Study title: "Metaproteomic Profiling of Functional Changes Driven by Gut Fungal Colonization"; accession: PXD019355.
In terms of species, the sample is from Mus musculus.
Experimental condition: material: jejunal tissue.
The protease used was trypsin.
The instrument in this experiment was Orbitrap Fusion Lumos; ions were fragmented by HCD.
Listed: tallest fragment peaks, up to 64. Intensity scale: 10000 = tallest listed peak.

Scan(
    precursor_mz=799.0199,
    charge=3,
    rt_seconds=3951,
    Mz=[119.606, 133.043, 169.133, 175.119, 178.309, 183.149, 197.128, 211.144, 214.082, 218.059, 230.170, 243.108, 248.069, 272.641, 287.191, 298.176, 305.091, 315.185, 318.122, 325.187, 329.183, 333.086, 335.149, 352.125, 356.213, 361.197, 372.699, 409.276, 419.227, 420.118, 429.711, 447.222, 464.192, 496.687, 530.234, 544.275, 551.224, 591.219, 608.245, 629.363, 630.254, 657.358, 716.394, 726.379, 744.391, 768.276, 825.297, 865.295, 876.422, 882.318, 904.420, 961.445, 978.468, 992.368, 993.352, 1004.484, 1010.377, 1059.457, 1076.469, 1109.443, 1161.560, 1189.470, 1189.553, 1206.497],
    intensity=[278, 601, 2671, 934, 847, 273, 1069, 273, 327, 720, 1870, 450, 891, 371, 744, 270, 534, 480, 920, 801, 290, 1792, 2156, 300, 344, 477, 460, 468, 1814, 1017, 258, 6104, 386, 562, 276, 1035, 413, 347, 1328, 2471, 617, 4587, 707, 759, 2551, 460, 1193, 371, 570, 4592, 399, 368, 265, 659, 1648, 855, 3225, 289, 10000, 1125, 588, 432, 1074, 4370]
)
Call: (tmt)-GC(cam)PLSC(cam)GDLPVQGGC(cam)GSEC(cam)R
Estimated probability: 99%
PTMs: a TMT 6/10/11-plex tag on the N-terminus, carbamidomethylation on C2, carbamidomethylation on C6, carbamidomethylation on C15 and carbamidomethylation on C19; Elemental formula: C91[13C]4H156N29[15N]O34S4; Calculated monoisotopic mass: 2394.0388 Da; Precursor error: -0.4 ppm; Explained intensity: 92%; Bonds covered: 19 of 19; From protein: Mucin-2 (Fcgbp, E9Q9C6); Protein positions: 732-751; Peptide ends: one end was not made by the enzyme; Order not fixed by the main ion series: none
Peak assignments: [(175.119, "y1"), (335.149, "y2"), (464.192, "y3"), (551.224, "y4"), (608.245, "y5"), (768.276, "y6"), (825.297, "y7"), (882.318, "y8"), (1010.377, "y9"), (1109.443, "y10"), (1206.497, "y11"), (287.191, "b1"), (447.222, "b2"), (544.275, "b3"), (657.358, "b4"), (744.391, "b5"), (904.420, "b6"), (961.445, "b7"), (1076.469, "b8"), (1189.553, "b9"), (318.122, "y2-NH3"), (591.219, "y5-NH3"), (865.295, "y8-NH3"), (992.368, "y9-H2O"), (993.352, "y9-NH3"), (496.687, "y9-H2O²⁺"), (1189.470, "y11-NH3"), (726.379, "b5-H2O"), (419.227, "a2"), (629.363, "a4"), (716.394, "a5"), (876.422, "a6"), (1161.560, "a9"), (169.133, "int. PV-CO"), (183.149, "int. PL-CO"), (197.128, "int. PV"), (211.144, "int. PL"), (218.059, "int. C(cam)G"), (243.108, "int. QGG"), (248.069, "int. SC(cam)"), (298.176, "int. PLS"), (305.091, "int. SC(cam)G"), (325.187, "int. PVQ"), (333.086, "int. C(cam)GD"), (420.118, "int. SC(cam)GD"), (630.254, "int. PLSC(cam)GD"), (133.043, "C(cam) immonium"), (230.170, "whole tag")]